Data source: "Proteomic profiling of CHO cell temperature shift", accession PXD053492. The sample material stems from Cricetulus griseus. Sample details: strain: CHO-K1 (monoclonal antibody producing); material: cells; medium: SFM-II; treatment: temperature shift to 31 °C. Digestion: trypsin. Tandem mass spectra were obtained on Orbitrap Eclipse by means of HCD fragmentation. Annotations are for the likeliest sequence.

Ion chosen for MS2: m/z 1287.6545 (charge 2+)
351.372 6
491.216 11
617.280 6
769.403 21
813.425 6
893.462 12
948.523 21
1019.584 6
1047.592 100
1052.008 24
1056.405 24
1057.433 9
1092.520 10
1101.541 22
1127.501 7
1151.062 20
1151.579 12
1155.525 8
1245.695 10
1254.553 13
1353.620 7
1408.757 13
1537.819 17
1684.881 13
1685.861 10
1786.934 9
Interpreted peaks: 1047.592 is b10, 1052.008 is b19++, 1101.541 is b20++, 948.523 is b9, 769.403 is b14++, 1151.062 is b21++, 1537.819 is b14, 1684.881 is b15, 1408.757 is b13, 893.462 is b16++, 491.216 is int(PTYE), 1245.695 is b12, 1092.520 is b20-H2O++
Best match: RGPAPLNLEVPTYEFTSDDVVVVG (90%)
Modified residues: none; Formula: C116H180N28O38; Monoisotopic mass: 2573.3013 Da; Mass error: -2.7 ppm; Explained intensity: 70%; Bond coverage: 10 of 23; Precursor neutral mass: 2573.294 Da; Residues the ladder does not order: R1-E9, P11-T12, S17-D19, V22-G24